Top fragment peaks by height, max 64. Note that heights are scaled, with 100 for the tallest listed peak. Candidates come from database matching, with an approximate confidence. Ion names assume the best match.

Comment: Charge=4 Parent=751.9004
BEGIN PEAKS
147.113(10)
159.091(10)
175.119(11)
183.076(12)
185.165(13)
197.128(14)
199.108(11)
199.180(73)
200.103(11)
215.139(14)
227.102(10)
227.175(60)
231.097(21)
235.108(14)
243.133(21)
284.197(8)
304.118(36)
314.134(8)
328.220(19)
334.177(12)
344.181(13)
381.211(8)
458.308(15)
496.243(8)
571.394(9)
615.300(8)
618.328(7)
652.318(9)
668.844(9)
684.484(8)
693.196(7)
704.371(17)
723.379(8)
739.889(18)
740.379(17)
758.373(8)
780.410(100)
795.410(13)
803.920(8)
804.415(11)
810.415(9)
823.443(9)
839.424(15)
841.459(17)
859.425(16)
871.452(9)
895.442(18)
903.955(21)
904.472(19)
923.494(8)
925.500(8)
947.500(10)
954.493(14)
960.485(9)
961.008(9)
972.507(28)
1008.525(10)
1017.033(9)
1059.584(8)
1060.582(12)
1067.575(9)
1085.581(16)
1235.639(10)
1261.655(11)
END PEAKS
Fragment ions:
ion	m/z
y1 +K	147.11
y6	780.41
y7 +D	895.44
y8 +I	1008.53
y11 +GGI	1235.64
y11^2+	618.33
y12^2+ +T	668.84
y13^2+ +A	704.37
y14^2+ +A	739.89
y15^2+ +Q	803.92
y16^2+ +A	839.42
y17^2+ +E	903.96
y18^2+ +L	960.49
y19^2+ +L	1017.03
b2 +LI	227.18
b3 +T	328.22
b8	841.46
b9 +M	972.51
b10 +L	1085.58
y8-NH3^2+	496.24
y15-NH3^2+	795.41
b8-H2O	823.44
b9-H2O	954.49
b10-H2O	1067.58
a2	199.18
IT-H2O internal	197.13
TP internal	199.11
AQ internal	200.10
IT internal	215.14
PE internal	227.10
LE internal	243.13
GII internal	284.20
PES internal	314.13
y15^2+ M+1	804.42
Peptide call: LITPESTVMLLEAQAATGGIIDPHRNEK, probability 0.99
Formula: C130H218N36O43S | Calculated monoisotopic mass: 3003.5699 Da | Precursor error: +0.9 ppm | Share of listed intensity explained: 64% | Bond coverage: 16 of 27 | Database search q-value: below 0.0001 | Organism: Bos taurus

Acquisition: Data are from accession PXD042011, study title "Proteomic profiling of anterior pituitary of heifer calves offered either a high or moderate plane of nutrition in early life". Sample origin: Bos taurus. Frozen pituitary tissue was bead-homogenised and the protein extracted, then digested with the PreOmics iST kit. Label-free LC-MS/MS used an M-Class UPLC coupled to a Q Exactive HF-X in random order. Proteins were quantified with MaxQuant. Recorded for this sample: material: anterior pituitary; time: 21 weeks of age. Digestion enzyme: trypsin. The peptide ions were fragmented by HCD.